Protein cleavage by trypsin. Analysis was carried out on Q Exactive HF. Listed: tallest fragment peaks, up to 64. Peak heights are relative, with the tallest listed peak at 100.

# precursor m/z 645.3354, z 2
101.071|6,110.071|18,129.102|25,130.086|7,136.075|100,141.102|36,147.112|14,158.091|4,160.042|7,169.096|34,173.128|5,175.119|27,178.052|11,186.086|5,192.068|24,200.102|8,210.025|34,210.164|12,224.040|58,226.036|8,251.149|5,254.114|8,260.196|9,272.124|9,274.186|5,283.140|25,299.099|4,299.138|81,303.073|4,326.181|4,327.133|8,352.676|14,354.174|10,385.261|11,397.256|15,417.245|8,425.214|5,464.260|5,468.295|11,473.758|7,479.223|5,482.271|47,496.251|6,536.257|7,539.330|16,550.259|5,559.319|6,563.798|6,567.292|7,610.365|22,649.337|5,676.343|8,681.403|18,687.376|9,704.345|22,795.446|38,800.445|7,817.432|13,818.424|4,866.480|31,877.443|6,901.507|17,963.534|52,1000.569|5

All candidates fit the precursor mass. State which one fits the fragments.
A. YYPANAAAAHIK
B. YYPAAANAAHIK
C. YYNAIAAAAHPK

(A)
b and y ions matched in the spectrum: 13 for A, 11 for B and 5 for C.

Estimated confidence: 99%
Peak labels:
mz,ion
147.112,y1
260.196,y2
397.256,y3
468.295,y4
539.330,y5
610.365,y6
681.403,y7
795.446,y8
866.480,y9
963.534,y10
482.271,y10++
563.798,y11++
327.133,b2
129.102,y1-H2O
130.086,y1-NH3
473.758,y10-NH3++
299.138,a2
141.102,PA-CO internal
158.091,AN-CO internal
169.096,PA internal
186.086,AN internal
251.149,HI internal
283.140,PAN internal
354.174,PANA internal
425.214,PANAA internal
496.251,PANAAA internal
110.071,H immonium
136.075,Y immonium